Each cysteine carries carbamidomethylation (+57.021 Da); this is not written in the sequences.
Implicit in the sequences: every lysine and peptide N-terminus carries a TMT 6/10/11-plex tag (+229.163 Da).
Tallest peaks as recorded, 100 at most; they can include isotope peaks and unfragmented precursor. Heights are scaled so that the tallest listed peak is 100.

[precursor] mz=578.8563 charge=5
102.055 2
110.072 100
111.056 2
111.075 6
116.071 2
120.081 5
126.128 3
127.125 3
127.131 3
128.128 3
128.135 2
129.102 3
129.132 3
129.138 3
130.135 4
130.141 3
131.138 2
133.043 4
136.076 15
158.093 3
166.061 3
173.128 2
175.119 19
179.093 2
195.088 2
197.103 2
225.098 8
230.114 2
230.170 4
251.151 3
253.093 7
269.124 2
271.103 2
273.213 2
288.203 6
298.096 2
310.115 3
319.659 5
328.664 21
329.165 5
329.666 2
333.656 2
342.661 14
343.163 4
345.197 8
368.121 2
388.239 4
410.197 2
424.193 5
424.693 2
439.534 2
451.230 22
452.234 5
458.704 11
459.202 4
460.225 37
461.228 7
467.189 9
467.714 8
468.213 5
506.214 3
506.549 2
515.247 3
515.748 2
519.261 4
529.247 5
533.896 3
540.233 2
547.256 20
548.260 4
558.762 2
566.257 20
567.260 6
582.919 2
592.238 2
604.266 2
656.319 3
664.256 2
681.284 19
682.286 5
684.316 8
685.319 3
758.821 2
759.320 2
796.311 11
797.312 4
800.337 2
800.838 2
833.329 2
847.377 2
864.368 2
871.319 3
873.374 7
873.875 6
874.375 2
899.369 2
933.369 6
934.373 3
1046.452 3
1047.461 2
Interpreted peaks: y1 +R (175.12), y3 +FE (451.23), y4 +D (566.26), y5 +N(+0.98) (681.28), y6 +D (796.31), y7 +H (933.37), y7++ (467.19), y8 +I (1046.45), b1 +D (345.20), b2 +D (460.23), b3 +S (547.26), b4 +H (684.32), b4++ (342.66), b5 +Y (847.38), b5++ (424.19), b6++ +S (467.71), b8++ +LC (604.27), b11++ +HGD (758.82), b11+++ (506.21), b14++ +TAG (873.37), y1-NH3 (158.09), y5-NH3 (664.26), b3-H2O (529.25), b4-H2O++ (333.66), b6-H2O++ (458.70), b7-H2O++ (515.25), b12-H2O++ (800.34), b14-H2O++ (864.37), a3 (519.26), a4 (656.32), int HG (195.09), int SH-CO (197.10), int SH (225.10), int TAG (230.11), int IH (251.15), int HD (253.09), int CH (298.10), int HGD (310.12), int HDN(+0.98) (368.12), imm. E (102.06), imm. H (110.07), imm. F (120.08), imm. C(cam) (133.04), imm. Y (136.08), cleaved tag (230.17), reporter (126.13), reporter (127.13), reporter (127.13), reporter (128.13), reporter (128.14), reporter (129.13), reporter (129.14), reporter (130.14), reporter (130.14), reporter (131.14), imm. H 13C (111.08), b4++ 13C (343.16), b5++ 13C (424.69), y3 13C (452.23), b6-H2O++ 13C (459.20), b2 13C (461.23), b6++ 13C (468.21), b11+++ 13C (506.55), b7-H2O++ 13C (515.75), b3 13C (548.26), y4 13C (567.26), y5 13C (682.29), b4 13C (685.32), b11++ 13C (759.32), y6 13C (797.31), b12-H2O++ 13C (800.84), b14++ 13C (873.88), b14++ 13C2 (874.38), y7 13C (934.37), y8 13C (1047.46)
Top hit: DDSHYSLCHGDTAGVIHDN(+0.98)DFER 0.99
Molecular formula: C118[13C]4H177N34[15N]O45S; Calculated mass: 2889.2463 Da; Intensity explained: 86%; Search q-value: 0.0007; Source protein: Protein phosphatase 1 regulatory subunit 3A (Ppp1r3a, Q99MR9); Organism: Mus musculus

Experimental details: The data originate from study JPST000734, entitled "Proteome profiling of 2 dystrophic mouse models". Organism(s): Mus musculus. The sample: strain: C57BL/6 background; material: tibialis anterior muscle; health: mixed: healthy and Duchenne muscular dystrophy models; time: 80 weeks of age; multiplexed genotypes: wild type, mdx, mdx52 (3 mice each); fraction: IEF fraction 23. The protein sample was treated with trypsin for digestion. Fragmentation was carried out by HCD, with Q Exactive as the instrument.